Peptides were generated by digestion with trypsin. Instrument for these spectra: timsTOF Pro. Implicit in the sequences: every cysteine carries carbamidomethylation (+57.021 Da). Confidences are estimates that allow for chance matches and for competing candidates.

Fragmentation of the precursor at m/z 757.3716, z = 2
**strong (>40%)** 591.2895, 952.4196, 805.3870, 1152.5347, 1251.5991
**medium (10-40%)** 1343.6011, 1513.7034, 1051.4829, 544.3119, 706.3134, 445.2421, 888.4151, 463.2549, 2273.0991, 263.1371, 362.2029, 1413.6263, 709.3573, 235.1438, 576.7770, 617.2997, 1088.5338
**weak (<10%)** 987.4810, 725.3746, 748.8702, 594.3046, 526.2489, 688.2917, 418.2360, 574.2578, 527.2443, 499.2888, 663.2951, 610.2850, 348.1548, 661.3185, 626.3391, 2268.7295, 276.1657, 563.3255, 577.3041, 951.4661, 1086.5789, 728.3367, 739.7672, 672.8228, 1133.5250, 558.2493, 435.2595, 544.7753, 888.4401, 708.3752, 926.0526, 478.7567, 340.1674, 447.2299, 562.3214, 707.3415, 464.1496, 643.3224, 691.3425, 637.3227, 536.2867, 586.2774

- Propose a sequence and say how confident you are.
  #1 YVVTVM(+15.99)VDPMSTR (very high, 99%)

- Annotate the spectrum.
  y5: 591.2895
y8: 952.4196
y7: 805.3870
y10: 1152.5347
y11: 1251.5991
y9: 1051.4829
b5-H2O: 544.3119
y6: 706.3134
b4-H2O: 445.2421
y8-CH4SO: 888.4151
b4: 463.2549
b2: 263.1371
b3: 362.2029
b6: 709.3573
a2: 235.1438
y10++: 576.7770
y11-H2O++: 617.2997
y10-CH4SO: 1088.5338
prec-CH4SO++: 725.3746
prec-NH3++: 748.8702
y9++: 526.2489
y5-NH3: 574.2578
internal TVM(+15.99): 348.1548
y2: 276.1657
b10-H2O: 1133.5250
a4: 435.2595
y10-CH4SO++: 544.7753
b5: 562.3214
b6-H2O: 691.3425

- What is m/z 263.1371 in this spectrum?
  m/z 263.1371 is assigned as b2, that is, the first 2 residues (YV), charge 1+.